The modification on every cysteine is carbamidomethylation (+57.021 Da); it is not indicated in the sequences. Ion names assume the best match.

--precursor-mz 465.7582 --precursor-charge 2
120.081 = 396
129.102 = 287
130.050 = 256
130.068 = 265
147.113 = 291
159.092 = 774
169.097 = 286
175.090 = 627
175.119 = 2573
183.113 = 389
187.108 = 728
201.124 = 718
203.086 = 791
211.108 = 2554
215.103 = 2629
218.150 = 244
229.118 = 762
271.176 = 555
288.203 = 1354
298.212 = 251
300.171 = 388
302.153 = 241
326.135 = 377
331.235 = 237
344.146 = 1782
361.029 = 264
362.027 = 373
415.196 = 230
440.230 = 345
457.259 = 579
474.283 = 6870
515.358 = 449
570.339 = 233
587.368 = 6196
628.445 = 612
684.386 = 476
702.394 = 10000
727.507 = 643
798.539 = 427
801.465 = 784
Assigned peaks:
| m/z | ion |
|---|---|
| 175.119 | y1+ +R |
| 288.203 | y2+ +L |
| 474.283 | y3+ +W |
| 587.368 | y4+ +I |
| 702.394 | y5+ +D |
| 801.465 | y6+ +V |
| 130.050 | b1+ +(+42.01)-S |
| 229.118 | b2+ +V |
| 344.146 | b3+ +D |
| 271.176 | y2-NH3+ |
| 457.259 | y3-NH3+ |
| 570.339 | y4-NH3+ |
| 684.386 | y5-H2O+ |
| 211.108 | b2-H2O+ |
| 326.135 | b3-H2O+ |
| 201.124 | a2+ |
| 187.108 | int. VD-CO |
| 215.103 | int. VD |
| 300.171 | int. IW |
| 415.196 | int. DIW |
| 159.092 | imm(W) |
Candidates:
#1 (+42.01)-SVDIWLR 0.99
Modified residues: acetylation on the N-terminus; Chemical formula: C43H67N11O12; Monoisotopic mass: 929.4971 Da; Precursor error: +5.1 ppm; Share of listed intensity explained: 85%; Bonds covered: 6 of 6; Observed mass: 929.502 Da

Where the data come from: Material from Homo sapiens was analysed. Proteins were digested with trypsin. Peptides were fragmented with HCD.